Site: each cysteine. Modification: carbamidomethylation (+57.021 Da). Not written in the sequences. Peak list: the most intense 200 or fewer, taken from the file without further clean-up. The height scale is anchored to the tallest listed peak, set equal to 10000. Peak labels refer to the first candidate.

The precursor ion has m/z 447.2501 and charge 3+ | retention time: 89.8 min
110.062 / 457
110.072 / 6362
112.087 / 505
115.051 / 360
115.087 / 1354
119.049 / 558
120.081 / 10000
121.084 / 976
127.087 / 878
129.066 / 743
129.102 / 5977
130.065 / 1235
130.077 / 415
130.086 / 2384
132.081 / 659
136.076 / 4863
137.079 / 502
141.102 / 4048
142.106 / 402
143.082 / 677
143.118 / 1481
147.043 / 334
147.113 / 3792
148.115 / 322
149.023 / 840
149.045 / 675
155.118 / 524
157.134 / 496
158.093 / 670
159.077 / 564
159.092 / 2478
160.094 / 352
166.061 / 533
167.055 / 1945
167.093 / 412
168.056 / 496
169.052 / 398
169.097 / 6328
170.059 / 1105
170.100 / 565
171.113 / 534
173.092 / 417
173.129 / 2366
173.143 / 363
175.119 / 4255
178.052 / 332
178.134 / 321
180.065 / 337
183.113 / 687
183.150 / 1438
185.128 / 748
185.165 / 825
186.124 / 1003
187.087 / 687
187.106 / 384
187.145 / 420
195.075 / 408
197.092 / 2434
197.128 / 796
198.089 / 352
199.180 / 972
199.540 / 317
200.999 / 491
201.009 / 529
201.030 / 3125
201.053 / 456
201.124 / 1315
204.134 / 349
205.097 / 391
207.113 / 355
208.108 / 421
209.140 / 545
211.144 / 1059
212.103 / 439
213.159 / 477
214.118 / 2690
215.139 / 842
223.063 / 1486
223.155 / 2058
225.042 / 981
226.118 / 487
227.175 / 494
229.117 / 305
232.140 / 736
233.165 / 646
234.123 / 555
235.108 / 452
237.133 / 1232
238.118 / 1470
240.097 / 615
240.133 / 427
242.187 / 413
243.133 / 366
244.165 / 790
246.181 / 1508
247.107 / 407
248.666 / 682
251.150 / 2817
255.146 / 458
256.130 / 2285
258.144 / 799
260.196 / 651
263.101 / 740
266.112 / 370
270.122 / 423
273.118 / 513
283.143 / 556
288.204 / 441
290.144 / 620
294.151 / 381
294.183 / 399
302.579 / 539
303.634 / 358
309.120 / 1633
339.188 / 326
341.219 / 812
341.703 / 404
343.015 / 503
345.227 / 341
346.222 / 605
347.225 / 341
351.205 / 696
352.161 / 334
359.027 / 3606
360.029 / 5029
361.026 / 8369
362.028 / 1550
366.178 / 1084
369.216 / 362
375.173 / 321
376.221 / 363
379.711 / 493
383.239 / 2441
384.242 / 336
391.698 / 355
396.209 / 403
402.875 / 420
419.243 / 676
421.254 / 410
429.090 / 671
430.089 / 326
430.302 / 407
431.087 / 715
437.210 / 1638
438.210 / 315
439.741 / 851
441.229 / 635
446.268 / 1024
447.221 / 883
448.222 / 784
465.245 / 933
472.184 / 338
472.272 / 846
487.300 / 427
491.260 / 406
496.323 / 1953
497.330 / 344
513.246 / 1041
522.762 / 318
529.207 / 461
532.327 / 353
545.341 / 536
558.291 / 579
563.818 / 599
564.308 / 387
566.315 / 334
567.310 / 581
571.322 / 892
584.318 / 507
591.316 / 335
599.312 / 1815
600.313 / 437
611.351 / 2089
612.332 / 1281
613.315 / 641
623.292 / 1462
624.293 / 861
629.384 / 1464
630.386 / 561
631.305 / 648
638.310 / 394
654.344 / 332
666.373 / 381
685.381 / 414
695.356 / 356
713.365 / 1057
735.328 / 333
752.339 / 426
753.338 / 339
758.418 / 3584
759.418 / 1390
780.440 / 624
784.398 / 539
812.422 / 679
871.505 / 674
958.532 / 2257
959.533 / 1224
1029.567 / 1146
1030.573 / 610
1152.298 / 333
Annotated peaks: y1+ at 147.113; y2+ at 246.181; y3+ at 383.239; y4+ at 496.323; y4++ at 248.666; y5+ at 611.351; y6+ at 758.418; y6++ at 379.711; y7+ at 871.505; y8+ at 958.532; y9+ at 1029.567; y10++ at 563.818; b2+ at 214.118; y1-H2O+ at 129.102; y1-NH3+ at 130.086; b2-NH3+ at 197.092; b6-H2O+ at 564.308; a2+ at 186.124; int(PAS-H2O) at 238.118; int(PAS) at 256.130; int(DIH) at 366.178; int(DIHV) at 465.245; int(FDIH) at 513.246; int(PASIFD) at 631.305; immonium H at 110.072; immonium F at 120.081; immonium F isotope at 121.084; y1+ isotope at 148.115; y3+ isotope at 384.242; y4+ isotope at 497.330; y6+ isotope at 759.418; y8+ isotope at 959.533; y9+ isotope at 1030.573
Matches:
1. VNPASIFDIHVK, probability 99%
Mods: none
Elemental formula: C62H98N16O17
Calculated mass: 1338.7296 Da
Mass error: -0.8 ppm
Share of listed intensity explained: 31%
Cleavages seen: 10 of 11
Protein's organism: Tenebrio molitor
Neutral mass: 1338.728 Da
Order taken from the database: V1-N2

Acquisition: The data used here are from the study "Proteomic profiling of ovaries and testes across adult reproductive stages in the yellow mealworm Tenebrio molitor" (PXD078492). Organism(s): Tenebrio molitor. The study profiles the proteomes of adult yellow mealworm gonads to follow reproductive ageing. Ovaries and testes were taken from one eclosion cohort at 1, 20 and 50 days after eclosion: newly emerged adults, peak oviposition and post-peak. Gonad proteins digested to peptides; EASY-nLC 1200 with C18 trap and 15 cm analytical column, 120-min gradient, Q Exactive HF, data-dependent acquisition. Conditions of this sample: material: ovary; time: 1 days post-eclosion. Protein cleavage by trypsin. Data were collected with HCD fragmentation on Q Exactive HF.